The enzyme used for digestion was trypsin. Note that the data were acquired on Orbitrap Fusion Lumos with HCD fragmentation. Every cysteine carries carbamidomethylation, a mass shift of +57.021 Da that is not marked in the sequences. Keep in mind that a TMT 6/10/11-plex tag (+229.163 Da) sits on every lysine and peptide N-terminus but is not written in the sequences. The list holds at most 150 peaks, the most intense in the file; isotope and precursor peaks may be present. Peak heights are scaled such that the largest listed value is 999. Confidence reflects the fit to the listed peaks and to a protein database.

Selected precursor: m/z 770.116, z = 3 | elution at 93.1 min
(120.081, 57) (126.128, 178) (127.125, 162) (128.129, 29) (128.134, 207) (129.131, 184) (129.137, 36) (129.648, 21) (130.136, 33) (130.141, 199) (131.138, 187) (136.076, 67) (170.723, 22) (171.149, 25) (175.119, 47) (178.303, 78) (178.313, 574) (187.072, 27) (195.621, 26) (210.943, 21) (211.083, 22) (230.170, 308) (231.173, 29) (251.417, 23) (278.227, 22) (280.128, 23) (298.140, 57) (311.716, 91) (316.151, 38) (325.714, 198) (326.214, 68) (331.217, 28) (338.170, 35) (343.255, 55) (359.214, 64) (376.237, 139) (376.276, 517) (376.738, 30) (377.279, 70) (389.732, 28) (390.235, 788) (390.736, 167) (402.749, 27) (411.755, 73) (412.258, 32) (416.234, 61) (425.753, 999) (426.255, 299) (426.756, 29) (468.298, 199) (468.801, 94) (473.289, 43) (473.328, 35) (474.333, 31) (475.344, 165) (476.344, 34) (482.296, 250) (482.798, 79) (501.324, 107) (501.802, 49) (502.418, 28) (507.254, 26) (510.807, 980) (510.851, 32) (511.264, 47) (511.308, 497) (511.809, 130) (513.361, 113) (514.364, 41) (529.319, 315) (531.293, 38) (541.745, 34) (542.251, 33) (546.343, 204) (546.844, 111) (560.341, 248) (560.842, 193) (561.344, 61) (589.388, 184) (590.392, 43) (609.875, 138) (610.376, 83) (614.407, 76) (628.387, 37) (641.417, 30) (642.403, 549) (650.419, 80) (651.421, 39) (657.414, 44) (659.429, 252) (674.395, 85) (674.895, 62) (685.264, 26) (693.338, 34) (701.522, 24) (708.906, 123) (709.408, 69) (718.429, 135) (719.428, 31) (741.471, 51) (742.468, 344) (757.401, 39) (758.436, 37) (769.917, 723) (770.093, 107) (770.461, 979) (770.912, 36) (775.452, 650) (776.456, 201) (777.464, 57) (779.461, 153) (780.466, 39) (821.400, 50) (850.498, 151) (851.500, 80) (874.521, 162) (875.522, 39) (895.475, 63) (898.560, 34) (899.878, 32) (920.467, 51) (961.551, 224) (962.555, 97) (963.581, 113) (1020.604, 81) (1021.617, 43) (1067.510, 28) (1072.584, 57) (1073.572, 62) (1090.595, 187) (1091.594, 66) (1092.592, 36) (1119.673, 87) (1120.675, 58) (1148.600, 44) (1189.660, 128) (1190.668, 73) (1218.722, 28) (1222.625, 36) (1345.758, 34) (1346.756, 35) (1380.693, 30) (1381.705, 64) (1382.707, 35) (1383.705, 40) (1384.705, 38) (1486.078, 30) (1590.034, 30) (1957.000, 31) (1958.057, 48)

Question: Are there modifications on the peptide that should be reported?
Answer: Negative.

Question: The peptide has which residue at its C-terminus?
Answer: Lysine [K].

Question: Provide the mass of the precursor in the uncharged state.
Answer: First m/z − 1.00728, then × 3: 2307.326 Da.

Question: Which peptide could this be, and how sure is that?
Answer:
1) ILGHEAIGVVESVGENVK (99%)

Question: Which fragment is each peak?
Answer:
376.276 y1+
475.344 y2+
589.388 y3+
718.429 y4+
775.452 y5+
874.521 y6+
961.551 y7+
1090.595 y8+
1189.660 y9+
1345.758 y11+
343.255 b1+
513.361 b3+
650.419 b4+
325.714 b4++
779.461 b5+
390.235 b5++
850.498 b6+
425.753 b6++
963.581 b7+
482.296 b7++
1020.604 b8+
510.807 b8++
1119.673 b9+
560.341 b9++
609.875 b10++
674.395 b11++
1072.584 y8-H2O+
1073.572 y8-NH3+
473.289 b7-H2O++
501.802 b8-H2O++
708.906 b12-H2O++
187.072 int GE
298.140 int VES-H2O
316.151 int VES
230.170 tag ion
126.128 reporter
127.125 reporter
128.129 reporter
128.134 reporter
129.131 reporter
129.137 reporter
130.136 reporter
130.141 reporter
131.138 reporter
231.173 tag ion isotope
326.214 b4++ isotope
377.279 y1+ isotope
390.736 b5++ isotope
426.255 b6++ isotope
426.756 b6++ 2nd isotope
476.344 y2+ isotope
482.798 b7++ isotope
511.308 b8++ isotope
511.809 b8++ 2nd isotope
514.364 b3+ isotope
560.842 b9++ isotope
561.344 b9++ 2nd isotope
590.392 y3+ isotope
610.376 b10++ isotope
651.421 b4+ isotope
674.895 b11++ isotope
709.408 b12-H2O++ isotope
719.428 y4+ isotope
776.456 y5+ isotope
777.464 y5+ 2nd isotope
780.466 b5+ isotope
851.500 b6+ isotope
875.522 y6+ isotope
962.555 y7+ isotope
1091.594 y8+ isotope
1092.592 y8+ 2nd isotope
1120.675 b9+ isotope
1190.668 y9+ isotope
1346.756 y11+ isotope

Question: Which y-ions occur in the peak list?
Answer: y1, y2, y3, y4, y5, y6, y7, y8, y9 and y11.